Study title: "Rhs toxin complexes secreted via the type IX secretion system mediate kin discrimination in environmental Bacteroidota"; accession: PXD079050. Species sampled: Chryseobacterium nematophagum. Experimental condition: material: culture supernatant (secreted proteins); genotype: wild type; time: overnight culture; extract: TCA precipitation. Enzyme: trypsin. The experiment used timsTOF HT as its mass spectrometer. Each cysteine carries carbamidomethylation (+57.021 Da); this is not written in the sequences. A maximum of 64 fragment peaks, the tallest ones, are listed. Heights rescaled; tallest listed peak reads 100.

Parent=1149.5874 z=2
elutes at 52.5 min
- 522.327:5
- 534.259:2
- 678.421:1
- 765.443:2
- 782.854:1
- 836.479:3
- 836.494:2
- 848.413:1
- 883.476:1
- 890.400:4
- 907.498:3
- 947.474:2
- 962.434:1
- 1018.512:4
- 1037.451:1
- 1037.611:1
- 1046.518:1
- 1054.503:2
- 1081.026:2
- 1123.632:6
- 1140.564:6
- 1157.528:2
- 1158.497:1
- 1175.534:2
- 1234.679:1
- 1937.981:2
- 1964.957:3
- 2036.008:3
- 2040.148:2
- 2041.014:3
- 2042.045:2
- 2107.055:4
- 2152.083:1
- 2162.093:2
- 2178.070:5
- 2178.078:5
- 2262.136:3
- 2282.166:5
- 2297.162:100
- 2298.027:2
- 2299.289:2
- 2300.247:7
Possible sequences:
#1 SGIFENNQADVSSLASGVYLVK: 90%
Mods: none; Formula: C101H160N26O35; Cleavages seen: 10 of 21; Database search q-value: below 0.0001; Source protein: T9SS C-terminal target domain-containing protein (D1632_00665, A0A3M7LE75); Position in protein: 1131-1152; Protein's organism: Chryseobacterium nematophagum; Observed mass: 2297.160 Da
Ions assigned:
m/z 1123.63: y11
m/z 1140.56: precursor-H2O++
m/z 522.33: y4
m/z 890.40: b8
m/z 2041.01: y19
m/z 1175.53: b11
m/z 765.44: y7
m/z 836.49: y8
m/z 947.47: y18++
m/z 534.26: b5
m/z 1157.53: b11-H2O
m/z 1158.50: b11-NH3
m/z 678.42: y6
m/z 2152.08: b21